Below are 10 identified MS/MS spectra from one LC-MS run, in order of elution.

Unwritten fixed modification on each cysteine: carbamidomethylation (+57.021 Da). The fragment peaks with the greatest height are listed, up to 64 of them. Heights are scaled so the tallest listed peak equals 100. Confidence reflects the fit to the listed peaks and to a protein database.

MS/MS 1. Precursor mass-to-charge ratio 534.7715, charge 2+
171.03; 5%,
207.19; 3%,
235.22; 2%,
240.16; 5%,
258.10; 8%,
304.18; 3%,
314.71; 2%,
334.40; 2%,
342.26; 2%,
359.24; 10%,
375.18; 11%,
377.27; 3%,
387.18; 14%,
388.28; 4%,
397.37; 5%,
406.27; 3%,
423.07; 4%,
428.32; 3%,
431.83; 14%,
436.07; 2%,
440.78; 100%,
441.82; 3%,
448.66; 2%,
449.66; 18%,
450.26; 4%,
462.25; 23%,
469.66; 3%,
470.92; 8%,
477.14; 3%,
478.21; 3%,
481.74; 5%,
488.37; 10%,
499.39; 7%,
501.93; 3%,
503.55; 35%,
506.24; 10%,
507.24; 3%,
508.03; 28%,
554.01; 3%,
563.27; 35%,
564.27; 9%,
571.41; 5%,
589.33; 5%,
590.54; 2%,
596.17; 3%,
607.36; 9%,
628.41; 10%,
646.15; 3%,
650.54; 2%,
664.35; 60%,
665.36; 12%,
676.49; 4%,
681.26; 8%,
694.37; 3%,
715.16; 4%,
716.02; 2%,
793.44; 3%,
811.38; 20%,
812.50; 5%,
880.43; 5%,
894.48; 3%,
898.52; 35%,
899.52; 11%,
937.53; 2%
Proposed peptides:
1. GLSFTTSAER (99%)
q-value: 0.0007; From protein: Actin (O65204)
Annotation: 304.18 is y2, 375.18 is y3, 462.25 is y4, 563.27 is y5, 664.35 is y6, 811.38 is y7, 406.27 is y7++, 898.52 is y8, 449.66 is y8++, 171.03 is b2, 258.10 is b3, 506.24 is b5, 607.36 is b6, 694.37 is b7, 894.48 is b9, 793.44 is y7-H2O, 880.43 is y8-H2O, 440.78 is y8-H2O++, 240.16 is b3-H2O, 387.18 is b4-H2O, 488.37 is b5-H2O, 589.33 is b6-H2O, 377.27 is a4, 478.21 is a5, 388.28 is b4-H2O isotope, 507.24 is b5 isotope, 564.27 is y5 isotope, 665.36 is y6 isotope, 812.50 is y7 isotope, 899.52 is y8 isotope

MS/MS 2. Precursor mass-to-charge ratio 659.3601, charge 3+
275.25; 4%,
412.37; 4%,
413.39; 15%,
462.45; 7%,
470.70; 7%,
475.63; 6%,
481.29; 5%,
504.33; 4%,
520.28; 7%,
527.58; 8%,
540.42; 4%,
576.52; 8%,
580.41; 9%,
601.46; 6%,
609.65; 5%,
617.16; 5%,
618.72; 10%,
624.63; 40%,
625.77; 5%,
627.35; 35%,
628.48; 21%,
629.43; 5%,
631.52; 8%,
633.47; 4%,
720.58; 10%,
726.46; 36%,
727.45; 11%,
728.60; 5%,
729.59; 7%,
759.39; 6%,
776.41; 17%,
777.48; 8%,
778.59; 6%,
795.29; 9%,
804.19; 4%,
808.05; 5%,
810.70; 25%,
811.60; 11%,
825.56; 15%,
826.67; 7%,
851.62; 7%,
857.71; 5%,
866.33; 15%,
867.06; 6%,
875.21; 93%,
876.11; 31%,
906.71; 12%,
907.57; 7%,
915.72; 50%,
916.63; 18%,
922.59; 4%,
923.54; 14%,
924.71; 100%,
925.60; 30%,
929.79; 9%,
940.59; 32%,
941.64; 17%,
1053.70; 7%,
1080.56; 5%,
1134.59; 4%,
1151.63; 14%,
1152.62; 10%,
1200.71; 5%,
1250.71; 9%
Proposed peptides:
1. KVEYQQFLDVVSQHKK (99%)
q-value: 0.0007; From protein: Paraflagellar rod protein PR40 (O81156)
Annotation: 275.25 is y2, 412.37 is y3, 540.42 is y4, 627.35 is y5, 726.46 is y6, 825.56 is y7, 413.39 is y7++, 940.59 is y8, 1053.70 is y9, 527.58 is y9++, 1200.71 is y10, 810.70 is y13++, 875.21 is y14++, 924.71 is y15++, 520.28 is b4, 776.41 is b6, 923.54 is b7, 1151.63 is b9, 576.52 is b9++, 1250.71 is b10, 851.62 is b14++, 915.72 is b15++, 922.59 is y8-H2O, 759.39 is b6-NH3, 1134.59 is b9-NH3, 906.71 is b15-H2O++, 727.45 is y6 isotope, 777.48 is b6 isotope, 826.67 is y7 isotope, 941.64 is y8 isotope, 1152.62 is b9 isotope

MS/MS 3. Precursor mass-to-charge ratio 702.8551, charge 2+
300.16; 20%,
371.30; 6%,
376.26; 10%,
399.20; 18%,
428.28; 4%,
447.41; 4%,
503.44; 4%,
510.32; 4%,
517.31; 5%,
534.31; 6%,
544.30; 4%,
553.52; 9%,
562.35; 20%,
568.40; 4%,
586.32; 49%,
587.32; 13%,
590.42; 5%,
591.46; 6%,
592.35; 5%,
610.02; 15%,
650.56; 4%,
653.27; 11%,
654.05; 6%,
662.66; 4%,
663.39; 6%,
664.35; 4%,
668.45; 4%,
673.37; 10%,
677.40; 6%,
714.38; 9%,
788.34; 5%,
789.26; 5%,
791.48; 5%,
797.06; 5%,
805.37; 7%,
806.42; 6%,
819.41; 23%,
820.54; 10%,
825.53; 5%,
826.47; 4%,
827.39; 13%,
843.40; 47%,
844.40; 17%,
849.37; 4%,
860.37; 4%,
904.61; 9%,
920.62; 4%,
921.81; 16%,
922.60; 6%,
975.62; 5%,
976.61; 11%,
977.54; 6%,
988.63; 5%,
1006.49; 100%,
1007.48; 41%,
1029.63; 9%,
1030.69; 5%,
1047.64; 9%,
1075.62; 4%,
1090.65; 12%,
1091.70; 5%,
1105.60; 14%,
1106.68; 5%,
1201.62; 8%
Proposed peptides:
1. GELVYEQPLGDGK (99%)
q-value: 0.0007; From protein: malate synthase (MS-ICL, Q8LPA6)
Annotation: 376.26 is y4, 586.32 is y6, 714.38 is y7, 843.40 is y8, 1006.49 is y9, 1105.60 is y10, 553.52 is y10++, 610.02 is y11++, 300.16 is b3, 399.20 is b4, 562.35 is b5, 819.41 is b7, 1029.63 is b9, 1201.62 is b11, 568.40 is y6-H2O, 544.30 is b5-H2O, 673.37 is b6-H2O, 371.30 is a4, 534.31 is a5, 663.39 is a6, 587.32 is y6 isotope, 820.54 is b7 isotope, 844.40 is y8 isotope, 1007.48 is y9 isotope, 1030.69 is b9 isotope, 1106.68 is y10 isotope

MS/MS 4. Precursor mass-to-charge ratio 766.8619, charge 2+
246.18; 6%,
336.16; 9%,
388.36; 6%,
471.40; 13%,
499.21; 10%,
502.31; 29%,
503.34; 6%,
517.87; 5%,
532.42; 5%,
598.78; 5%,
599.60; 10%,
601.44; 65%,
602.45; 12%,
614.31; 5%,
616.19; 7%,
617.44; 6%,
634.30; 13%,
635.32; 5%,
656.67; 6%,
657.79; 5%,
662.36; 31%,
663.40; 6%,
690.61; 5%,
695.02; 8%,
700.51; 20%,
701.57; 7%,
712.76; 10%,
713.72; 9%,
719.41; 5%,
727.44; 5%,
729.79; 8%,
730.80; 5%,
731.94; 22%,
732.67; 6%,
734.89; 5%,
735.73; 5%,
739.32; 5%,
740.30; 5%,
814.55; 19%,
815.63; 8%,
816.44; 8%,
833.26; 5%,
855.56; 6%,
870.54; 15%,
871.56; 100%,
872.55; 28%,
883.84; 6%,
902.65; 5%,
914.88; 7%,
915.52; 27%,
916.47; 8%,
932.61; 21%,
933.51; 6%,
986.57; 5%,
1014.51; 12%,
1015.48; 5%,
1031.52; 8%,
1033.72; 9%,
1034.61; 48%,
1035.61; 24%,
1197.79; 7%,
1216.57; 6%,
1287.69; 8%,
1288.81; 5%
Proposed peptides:
1. GYDYYGNVVNAAAR (99%)
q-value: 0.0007; From protein: adenylate cyclase (Q6L878)
Annotation: 246.18 is y2, 388.36 is y4, 502.31 is y5, 601.44 is y6, 700.51 is y7, 814.55 is y8, 871.56 is y9, 1034.61 is y10, 517.87 is y10++, 1197.79 is y11, 599.60 is y11++, 336.16 is b3, 499.21 is b4, 662.36 is b5, 719.41 is b6, 833.26 is b7, 1031.52 is b9, 1216.57 is b11, 1287.69 is b12, 915.52 is b8-NH3, 1014.51 is b9-NH3, 471.40 is a4, 634.30 is a5, 503.34 is y5 isotope, 602.45 is y6 isotope, 663.40 is b5 isotope, 701.57 is y7 isotope, 815.63 is y8 isotope, 872.55 is y9 isotope, 916.47 is b8-NH3 isotope, 1015.48 is b9-NH3 isotope, 1035.61 is y10 isotope, 1288.81 is b12 isotope

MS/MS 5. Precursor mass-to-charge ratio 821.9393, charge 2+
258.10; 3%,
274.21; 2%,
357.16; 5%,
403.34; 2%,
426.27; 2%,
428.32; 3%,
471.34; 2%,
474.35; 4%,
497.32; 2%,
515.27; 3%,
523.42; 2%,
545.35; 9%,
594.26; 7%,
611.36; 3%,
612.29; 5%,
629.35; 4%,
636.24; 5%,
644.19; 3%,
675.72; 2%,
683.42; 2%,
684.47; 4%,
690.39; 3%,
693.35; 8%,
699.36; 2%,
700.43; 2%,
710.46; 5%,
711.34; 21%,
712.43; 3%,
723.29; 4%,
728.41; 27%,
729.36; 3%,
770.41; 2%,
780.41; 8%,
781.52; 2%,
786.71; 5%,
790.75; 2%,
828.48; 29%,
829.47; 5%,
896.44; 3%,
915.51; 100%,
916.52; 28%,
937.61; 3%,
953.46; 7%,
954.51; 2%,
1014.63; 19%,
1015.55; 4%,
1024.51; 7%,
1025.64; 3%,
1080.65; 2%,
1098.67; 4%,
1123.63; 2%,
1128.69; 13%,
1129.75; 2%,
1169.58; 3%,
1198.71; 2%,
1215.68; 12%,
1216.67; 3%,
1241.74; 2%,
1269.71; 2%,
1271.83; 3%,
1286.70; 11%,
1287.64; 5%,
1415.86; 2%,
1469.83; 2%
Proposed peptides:
1. AWVASNVSPSVAAEVR (99%)
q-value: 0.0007; From protein: Triosephosphate isomerase (Q6VEG6)
Annotation: 274.21 is y2, 403.34 is y3, 474.35 is y4, 545.35 is y5, 828.48 is y8, 915.51 is y9, 1014.63 is y10, 1128.69 is y11, 1215.68 is y12, 1286.70 is y13, 693.35 is y14++, 258.10 is b2, 357.16 is b3, 428.32 is b4, 515.27 is b5, 629.35 is b6, 728.41 is b7, 1098.67 is b11, 1169.58 is b12, 1269.71 is y13-NH3, 497.32 is b5-H2O, 611.36 is b6-H2O, 612.29 is b6-NH3, 710.46 is b7-H2O, 711.34 is b7-NH3, 1080.65 is b11-H2O, 712.43 is b7-NH3 isotope, 729.36 is b7 isotope, 829.47 is y8 isotope, 916.52 is y9 isotope, 1015.55 is y10 isotope, 1129.75 is y11 isotope, 1216.67 is y12 isotope, 1287.64 is y13 isotope

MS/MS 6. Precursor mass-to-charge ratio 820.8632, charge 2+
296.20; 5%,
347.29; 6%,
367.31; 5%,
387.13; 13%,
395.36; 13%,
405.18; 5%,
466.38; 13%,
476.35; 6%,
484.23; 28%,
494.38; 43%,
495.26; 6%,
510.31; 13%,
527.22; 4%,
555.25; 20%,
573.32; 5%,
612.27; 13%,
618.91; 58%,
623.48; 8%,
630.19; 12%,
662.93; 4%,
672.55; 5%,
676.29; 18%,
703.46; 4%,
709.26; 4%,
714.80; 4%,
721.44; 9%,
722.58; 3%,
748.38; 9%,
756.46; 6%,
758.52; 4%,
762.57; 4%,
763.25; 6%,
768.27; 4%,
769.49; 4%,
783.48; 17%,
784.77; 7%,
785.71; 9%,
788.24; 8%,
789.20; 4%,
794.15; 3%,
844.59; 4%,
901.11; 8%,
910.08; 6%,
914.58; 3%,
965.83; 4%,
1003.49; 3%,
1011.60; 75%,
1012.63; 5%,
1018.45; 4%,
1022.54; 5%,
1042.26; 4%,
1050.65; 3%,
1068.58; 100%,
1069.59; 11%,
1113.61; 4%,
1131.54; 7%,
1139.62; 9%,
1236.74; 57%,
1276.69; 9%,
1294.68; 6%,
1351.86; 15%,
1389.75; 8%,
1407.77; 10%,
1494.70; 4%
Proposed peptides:
1. ECDPAGPMCLYISK (99%)
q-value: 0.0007; From protein: Elongation factor 2 (EF2, Q9M655)
Annotation: 347.29 is y3, 510.31 is y4, 623.48 is y5, 783.48 is y6, 914.58 is y7, 1011.60 is y8, 1068.58 is y9, 1139.62 is y10, 1236.74 is y11, 618.91 is y11++, 1351.86 is y12, 676.29 is y12++, 756.46 is y13++, 405.18 is b3, 573.32 is b5, 630.19 is b6, 1018.45 is b9, 1131.54 is b10, 1294.68 is b11, 1407.77 is b12, 1050.65 is y9-H2O, 387.13 is b3-H2O, 484.23 is b4-H2O, 555.25 is b5-H2O, 612.27 is b6-H2O, 709.26 is b7-H2O, 1113.61 is b10-H2O, 1276.69 is b11-H2O, 1389.75 is b12-H2O, 1012.63 is y8 isotope, 1069.59 is y9 isotope

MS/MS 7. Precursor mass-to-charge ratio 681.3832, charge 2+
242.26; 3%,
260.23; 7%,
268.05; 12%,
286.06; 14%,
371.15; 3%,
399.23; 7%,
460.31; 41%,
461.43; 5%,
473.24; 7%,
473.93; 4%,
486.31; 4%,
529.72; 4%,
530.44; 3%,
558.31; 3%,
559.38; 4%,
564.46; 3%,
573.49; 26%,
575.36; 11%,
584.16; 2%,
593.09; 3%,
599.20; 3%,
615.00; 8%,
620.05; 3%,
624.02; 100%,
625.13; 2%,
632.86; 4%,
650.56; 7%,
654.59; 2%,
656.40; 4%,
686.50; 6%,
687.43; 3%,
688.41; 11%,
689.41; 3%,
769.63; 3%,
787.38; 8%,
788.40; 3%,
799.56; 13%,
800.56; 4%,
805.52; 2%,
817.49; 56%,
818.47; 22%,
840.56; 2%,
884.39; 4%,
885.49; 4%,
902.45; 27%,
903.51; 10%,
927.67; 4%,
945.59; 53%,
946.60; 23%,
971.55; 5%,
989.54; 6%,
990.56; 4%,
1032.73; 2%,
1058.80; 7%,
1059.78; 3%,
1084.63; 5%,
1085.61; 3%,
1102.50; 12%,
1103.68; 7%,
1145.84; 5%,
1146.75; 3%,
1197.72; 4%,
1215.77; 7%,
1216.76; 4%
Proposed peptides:
1. DTSIKEIDSLLK (99%)
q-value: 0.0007; From protein: Glyceraldehyde-3-phosphate dehydrogenase (gapC, Q43311)
Annotation: 260.23 is y2, 460.31 is y4, 575.36 is y5, 688.41 is y6, 817.49 is y7, 945.59 is y8, 1058.80 is y9, 1145.84 is y10, 573.49 is y10++, 624.02 is y11++, 787.38 is b7, 902.45 is b8, 989.54 is b9, 1102.50 is b10, 1215.77 is b11, 242.26 is y2-H2O, 558.31 is y5-NH3, 799.56 is y7-H2O, 927.67 is y8-H2O, 615.00 is y11-H2O++, 286.06 is b3-H2O, 399.23 is b4-H2O, 656.40 is b6-H2O, 884.39 is b8-H2O, 885.49 is b8-NH3, 971.55 is b9-H2O, 1084.63 is b10-H2O, 1197.72 is b11-H2O, 461.43 is y4 isotope, 689.41 is y6 isotope, 788.40 is b7 isotope, 800.56 is y7-H2O isotope, 818.47 is y7 isotope, 903.51 is b8 isotope, 946.60 is y8 isotope, 990.56 is b9 isotope, 1059.78 is y9 isotope, 1103.68 is b10 isotope, 1146.75 is y10 isotope, 1216.76 is b11 isotope

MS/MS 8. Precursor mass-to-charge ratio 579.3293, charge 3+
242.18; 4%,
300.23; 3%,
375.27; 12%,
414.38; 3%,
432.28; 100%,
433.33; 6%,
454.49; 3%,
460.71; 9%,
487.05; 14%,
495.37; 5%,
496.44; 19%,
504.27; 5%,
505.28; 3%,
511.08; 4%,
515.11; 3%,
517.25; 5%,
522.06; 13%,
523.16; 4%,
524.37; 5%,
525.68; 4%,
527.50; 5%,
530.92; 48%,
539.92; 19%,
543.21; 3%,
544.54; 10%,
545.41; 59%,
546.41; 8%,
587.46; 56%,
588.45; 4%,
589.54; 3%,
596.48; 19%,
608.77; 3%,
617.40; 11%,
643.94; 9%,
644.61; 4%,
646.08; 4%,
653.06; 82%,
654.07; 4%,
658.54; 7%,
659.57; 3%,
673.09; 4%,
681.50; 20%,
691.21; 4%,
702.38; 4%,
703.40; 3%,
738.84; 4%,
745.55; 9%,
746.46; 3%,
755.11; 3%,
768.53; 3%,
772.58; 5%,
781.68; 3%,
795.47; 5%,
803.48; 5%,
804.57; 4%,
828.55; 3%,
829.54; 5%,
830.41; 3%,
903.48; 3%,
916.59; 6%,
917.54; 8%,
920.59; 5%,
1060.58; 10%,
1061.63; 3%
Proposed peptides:
1. QVEHILAEASILGSIR (99%)
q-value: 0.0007; From protein: cAMP-dependent protein kinase catalytic subunit (EPK2, Q9SXP9)
Annotation: 375.27 is y3, 432.28 is y4, 545.41 is y5, 658.54 is y6, 745.55 is y7, 755.11 is y14++, 920.59 is b8, 496.44 is b9++, 539.92 is b10++, 596.48 is b11++, 653.06 is b12++, 781.68 is b15++, 414.38 is y4-H2O, 1060.58 is b10-H2O, 587.46 is b11-H2O++, 643.94 is b12-H2O++, 460.71 is b8++ or y13+++, 530.92 is b10-H2O++ or y15-H2O+++, 681.50 is b13++ or y13-H2O++, 433.33 is y4 isotope, 546.41 is y5 isotope, 659.57 is y6 isotope, 746.46 is y7 isotope

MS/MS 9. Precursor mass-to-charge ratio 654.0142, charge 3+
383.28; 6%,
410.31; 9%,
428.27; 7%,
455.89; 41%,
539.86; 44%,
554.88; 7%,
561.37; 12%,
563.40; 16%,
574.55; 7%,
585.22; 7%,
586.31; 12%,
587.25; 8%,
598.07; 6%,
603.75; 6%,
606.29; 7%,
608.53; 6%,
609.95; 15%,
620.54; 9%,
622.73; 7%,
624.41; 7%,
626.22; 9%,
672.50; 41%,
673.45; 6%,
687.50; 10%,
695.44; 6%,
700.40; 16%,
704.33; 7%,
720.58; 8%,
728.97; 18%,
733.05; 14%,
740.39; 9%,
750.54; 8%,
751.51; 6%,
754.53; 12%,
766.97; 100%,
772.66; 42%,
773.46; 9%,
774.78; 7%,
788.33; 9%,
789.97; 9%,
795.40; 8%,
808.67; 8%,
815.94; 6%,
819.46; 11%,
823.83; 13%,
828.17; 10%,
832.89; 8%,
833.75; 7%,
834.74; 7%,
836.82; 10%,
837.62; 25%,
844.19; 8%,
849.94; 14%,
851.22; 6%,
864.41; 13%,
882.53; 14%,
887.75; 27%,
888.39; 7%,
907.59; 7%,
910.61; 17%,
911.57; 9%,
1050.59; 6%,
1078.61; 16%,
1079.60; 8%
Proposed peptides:
1. AATALPEPMPAPILYNYK (90%)
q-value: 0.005; From protein: SPRY domain-containing SOCS box protein (S5RAK9)
Annotation: 700.40 is y5, 910.61 is y7, 455.89 is y7++, 1078.61 is y9, 539.86 is y9++, 766.97 is y13++, 823.83 is y14++, 428.27 is b5, 882.53 is b9, 1050.59 is b11, 574.55 is b12++, 687.50 is b14++, 907.59 is b17++, 410.31 is b5-H2O, 911.57 is y7 isotope, 1079.60 is y9 isotope

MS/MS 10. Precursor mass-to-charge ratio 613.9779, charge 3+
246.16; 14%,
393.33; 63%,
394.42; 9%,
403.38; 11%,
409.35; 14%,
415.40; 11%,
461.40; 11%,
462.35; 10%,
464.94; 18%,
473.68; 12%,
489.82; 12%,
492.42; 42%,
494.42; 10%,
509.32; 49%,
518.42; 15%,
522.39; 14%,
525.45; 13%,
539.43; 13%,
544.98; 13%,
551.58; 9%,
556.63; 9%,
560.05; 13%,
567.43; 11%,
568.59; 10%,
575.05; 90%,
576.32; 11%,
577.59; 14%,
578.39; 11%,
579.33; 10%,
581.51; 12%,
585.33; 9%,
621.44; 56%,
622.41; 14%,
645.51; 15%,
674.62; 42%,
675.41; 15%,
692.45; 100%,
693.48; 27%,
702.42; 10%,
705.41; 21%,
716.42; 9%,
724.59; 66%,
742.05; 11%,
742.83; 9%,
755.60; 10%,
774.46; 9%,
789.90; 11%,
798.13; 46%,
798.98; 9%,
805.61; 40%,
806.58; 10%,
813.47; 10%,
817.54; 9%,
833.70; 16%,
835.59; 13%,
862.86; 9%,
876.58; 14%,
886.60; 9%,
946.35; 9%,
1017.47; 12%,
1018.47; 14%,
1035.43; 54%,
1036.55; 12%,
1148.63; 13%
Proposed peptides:
1. AVCMISNSTAIAEVFAR (99%)
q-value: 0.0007
Annotation: 246.16 is y2, 393.33 is y3, 492.42 is y4, 621.44 is y5, 692.45 is y6, 805.61 is y7, 403.38 is y7++, 876.58 is y8, 755.60 is y14++, 835.59 is y15++, 1035.43 is b10, 518.42 is b10++, 1148.63 is b11, 575.05 is b11++, 674.62 is b13++, 724.59 is b14++, 798.13 is b15++, 833.70 is b16++, 509.32 is b10-H2O++, 394.42 is y3 isotope, 622.41 is y5 isotope, 693.48 is y6 isotope, 806.58 is y7 isotope, 1036.55 is b10 isotope

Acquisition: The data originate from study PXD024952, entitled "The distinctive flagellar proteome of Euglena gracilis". The analysed material came from Euglena gracilis. Recorded for this sample: strain: Z1; medium: Hutner's medium; material: flagellar fraction. Proteins were cut into peptides with trypsin. Instrument and fragmentation method: LTQ Orbitrap Velos, CID. Low-resolution MS/MS; allow 0.5 m/z on fragment masses.